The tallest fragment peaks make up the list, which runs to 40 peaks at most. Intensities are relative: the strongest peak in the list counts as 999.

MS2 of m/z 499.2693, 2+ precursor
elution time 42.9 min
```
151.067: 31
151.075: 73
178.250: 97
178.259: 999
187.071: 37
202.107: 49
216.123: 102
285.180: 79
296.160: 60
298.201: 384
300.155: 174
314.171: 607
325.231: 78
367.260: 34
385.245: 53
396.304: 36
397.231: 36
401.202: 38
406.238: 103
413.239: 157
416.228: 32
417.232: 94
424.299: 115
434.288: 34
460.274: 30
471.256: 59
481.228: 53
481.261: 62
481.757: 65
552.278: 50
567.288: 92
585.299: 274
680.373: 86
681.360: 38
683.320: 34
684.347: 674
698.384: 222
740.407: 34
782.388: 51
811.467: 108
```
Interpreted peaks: 585.299 [y5], 698.384 [y6], 300.155 [b3], 413.239 [b4], 811.467 [y7], 406.238 [y7²⁺], 567.288 [y5-H2O], 680.373 [y6-H2O], 471.256 [y4], 385.245 [a4], 681.360 [y6-NH3], 187.071 [b2], 397.231 [y7-H2O²⁺]
Sequences that fit: {"GEIINTHTL": "99%"}
Mods: none
Precursor error: +0.0 ppm
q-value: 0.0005
Protein: Ras GTPase-activating-like protein IQGAP1 (IQGAP1, P46940)
Protein positions: 1300-1308

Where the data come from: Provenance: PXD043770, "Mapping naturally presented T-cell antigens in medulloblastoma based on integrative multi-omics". Organism(s): Homo sapiens. Sample conditions: material: brain tumor tissue; clinical group: medulloblastoma; extract: HLA class I immunoprecipitation (W6/32). Was there a digestion step? No, the peptides were measured without protease treatment. Recorded with CID fragmentation (instrument: Orbitrap Fusion Lumos).